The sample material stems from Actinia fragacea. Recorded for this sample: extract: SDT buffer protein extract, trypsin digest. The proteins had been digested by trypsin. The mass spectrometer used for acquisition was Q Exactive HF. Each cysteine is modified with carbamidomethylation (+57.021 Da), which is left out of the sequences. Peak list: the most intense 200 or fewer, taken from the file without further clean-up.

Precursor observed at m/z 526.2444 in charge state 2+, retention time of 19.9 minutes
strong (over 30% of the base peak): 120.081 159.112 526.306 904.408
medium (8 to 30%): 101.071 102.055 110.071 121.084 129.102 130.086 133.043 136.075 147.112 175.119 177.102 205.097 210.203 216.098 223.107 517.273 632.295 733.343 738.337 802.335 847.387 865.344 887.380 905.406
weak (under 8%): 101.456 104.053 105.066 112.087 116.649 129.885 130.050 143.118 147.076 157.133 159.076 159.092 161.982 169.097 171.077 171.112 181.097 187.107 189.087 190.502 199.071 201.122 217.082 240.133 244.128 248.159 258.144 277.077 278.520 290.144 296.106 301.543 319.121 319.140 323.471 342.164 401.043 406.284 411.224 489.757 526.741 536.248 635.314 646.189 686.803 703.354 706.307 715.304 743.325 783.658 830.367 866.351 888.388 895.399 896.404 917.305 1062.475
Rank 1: FGNTDNLDR 99%
Modified residues: none
Calculated monoisotopic mass: 1050.4730 Da
Error: +1.1 ppm
Matched intensity: 38%
Backbone bonds with an ion: 7 of 8
Protein match: Transforming acidic coiled-coil-containing protein 3-like (LOC116291270, A0A6P8HD01)
Protein positions: 509-517
Observed mass: 1050.474 Da
Order taken from the database: N6-L7
Peak identities:
120.081  imm(F)
904.408  y8
175.119  y1
517.273  y4
847.387  y7
733.343  y6
632.295  y5
887.380  y8-NH3
177.102  a2
205.097  b2
121.084  imm(F) isotope
905.406  y8 isotope
290.144  y2
112.087  imm(R-NH3)
888.388  y8-NH3 isotope
830.367  y7-NH3
319.140  b3